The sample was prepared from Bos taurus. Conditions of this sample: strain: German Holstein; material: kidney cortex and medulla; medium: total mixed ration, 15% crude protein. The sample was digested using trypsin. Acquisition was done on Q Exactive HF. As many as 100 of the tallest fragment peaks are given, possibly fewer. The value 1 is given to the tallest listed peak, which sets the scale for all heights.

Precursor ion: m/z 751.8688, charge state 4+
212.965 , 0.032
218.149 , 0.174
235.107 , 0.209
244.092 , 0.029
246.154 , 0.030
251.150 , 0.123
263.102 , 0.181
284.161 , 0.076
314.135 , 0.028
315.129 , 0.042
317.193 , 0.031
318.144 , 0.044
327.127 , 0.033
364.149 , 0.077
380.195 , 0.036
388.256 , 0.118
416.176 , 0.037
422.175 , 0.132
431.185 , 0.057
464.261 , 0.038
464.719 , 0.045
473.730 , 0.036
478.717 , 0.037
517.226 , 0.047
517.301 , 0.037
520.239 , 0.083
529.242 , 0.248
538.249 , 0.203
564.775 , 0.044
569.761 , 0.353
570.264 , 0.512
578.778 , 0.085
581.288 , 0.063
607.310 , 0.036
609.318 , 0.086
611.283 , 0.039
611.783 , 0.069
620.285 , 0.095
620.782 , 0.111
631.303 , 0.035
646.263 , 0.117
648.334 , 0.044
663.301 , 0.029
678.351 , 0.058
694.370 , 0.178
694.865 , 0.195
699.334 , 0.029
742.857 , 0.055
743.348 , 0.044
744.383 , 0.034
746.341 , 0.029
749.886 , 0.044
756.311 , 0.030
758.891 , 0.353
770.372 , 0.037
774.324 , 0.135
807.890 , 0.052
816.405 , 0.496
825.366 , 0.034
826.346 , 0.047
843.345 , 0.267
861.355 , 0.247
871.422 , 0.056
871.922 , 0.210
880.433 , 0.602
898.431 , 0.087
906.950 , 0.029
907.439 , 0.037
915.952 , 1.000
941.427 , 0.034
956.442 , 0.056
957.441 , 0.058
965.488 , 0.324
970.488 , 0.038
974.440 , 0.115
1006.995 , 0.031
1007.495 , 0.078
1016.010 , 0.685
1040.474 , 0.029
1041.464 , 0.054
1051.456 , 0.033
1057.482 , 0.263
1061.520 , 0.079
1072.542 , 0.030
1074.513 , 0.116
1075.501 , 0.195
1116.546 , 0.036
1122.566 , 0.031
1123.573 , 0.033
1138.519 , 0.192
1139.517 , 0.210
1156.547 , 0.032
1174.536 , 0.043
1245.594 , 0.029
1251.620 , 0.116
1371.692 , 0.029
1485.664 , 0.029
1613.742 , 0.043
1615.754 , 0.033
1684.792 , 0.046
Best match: DDKGTEQSITVAQDEGIRPNTTMEGLAK (firm, 99%)
Elemental formula: C123H206N36O49S; Calculated monoisotopic mass: 3003.4455 Da; Matched intensity: 64%; Bond coverage: 18 of 27; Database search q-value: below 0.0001; Source protein: Acetyl-CoA acyltransferase 1 (ACAA1, Q3ZC41); Protein's organism: Bos taurus; Measured neutral mass: 3003.446 Da
Marked peaks: 218.15 y2; 388.26 y4; 517.30 y5; 648.33 y6; 1061.52 y10; 609.32 y11²⁺; 694.37 y13²⁺; 758.89 y14²⁺; 816.41 y15²⁺; 880.43 y16²⁺; 915.95 y17²⁺; 965.49 y18²⁺; 1016.01 y19²⁺; 1072.54 y20²⁺; 744.38 y21³⁺; 416.18 b4; 517.23 b5; 646.26 b6; 774.32 b7; 861.36 b8; 431.19 b8²⁺; 974.44 b9; 1075.50 b10; 538.25 b10²⁺; 1245.59 b12; 631.30 y6-NH3; 473.73 y9-H2O²⁺; 749.89 y14-H2O²⁺; 807.89 y15-NH3²⁺; 871.42 y16-H2O²⁺; 871.92 y16-NH3²⁺; 906.95 y17-H2O²⁺; 907.44 y17-NH3²⁺; 1007.00 y19-H2O²⁺; 1007.50 y19-NH3²⁺; 756.31 b7-H2O; 843.35 b8-H2O; 422.18 b8-H2O²⁺; 956.44 b9-H2O; 478.72 b9-H2O²⁺; 1057.48 b10-H2O; 529.24 b10-H2O²⁺; 1156.55 b11-H2O; 578.78 b11-H2O²⁺; 244.09 internal QD; 315.13 internal AQD; 957.44 b9-H2O isotope